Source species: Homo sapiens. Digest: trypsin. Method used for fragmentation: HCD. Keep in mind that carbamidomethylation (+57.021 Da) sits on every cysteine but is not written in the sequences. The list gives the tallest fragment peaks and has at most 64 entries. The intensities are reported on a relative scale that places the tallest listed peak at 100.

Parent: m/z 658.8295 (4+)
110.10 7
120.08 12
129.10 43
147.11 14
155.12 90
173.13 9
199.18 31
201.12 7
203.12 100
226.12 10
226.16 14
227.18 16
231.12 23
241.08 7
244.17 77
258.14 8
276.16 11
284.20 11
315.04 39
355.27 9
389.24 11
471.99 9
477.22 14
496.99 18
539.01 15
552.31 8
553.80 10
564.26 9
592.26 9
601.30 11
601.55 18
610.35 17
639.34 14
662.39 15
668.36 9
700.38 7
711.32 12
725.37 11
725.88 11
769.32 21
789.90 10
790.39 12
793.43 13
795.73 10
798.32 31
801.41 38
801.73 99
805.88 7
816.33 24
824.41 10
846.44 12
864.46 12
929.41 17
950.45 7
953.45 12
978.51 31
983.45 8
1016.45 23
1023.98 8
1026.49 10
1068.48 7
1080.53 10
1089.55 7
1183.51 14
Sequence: VMPQNHSFLEN[Deamidated]DLKNAMASFLPK, firm
Molecular formula: C117H182N30O35S2 | Error: +2.4 ppm | From protein: ATPase PAAT (PAAT, Q9H8K7) | Protein positions: 296-318 | Species: Homo sapiens | Neutral mass: 2631.289 Da | Stretches of unproven order: V1-M2, P3-F8, N11-D12, A18-L21
Assigned peaks: 120.08: Imm-F; 129.10: y1-H2O; 147.11: y1; 203.12: a2; 226.16: y2-H2O; 231.12: b2; 244.17: y2; 477.22: int. PQNH; 553.80: y10++; 564.26: int. PQNHS; 601.30: y21++++; 601.55: y21++++ M+1; 610.35: y11++; 662.39: y6; 711.32: int. PQNHSF; 725.37: y13++; 725.88: y13++ M+1; 789.90: y14++; 790.39: y14++ M+1; 793.43: y7; 801.41: y21+++; 846.44: y15++; 864.46: y8; 978.51: y9; 1080.53: y19-NH3++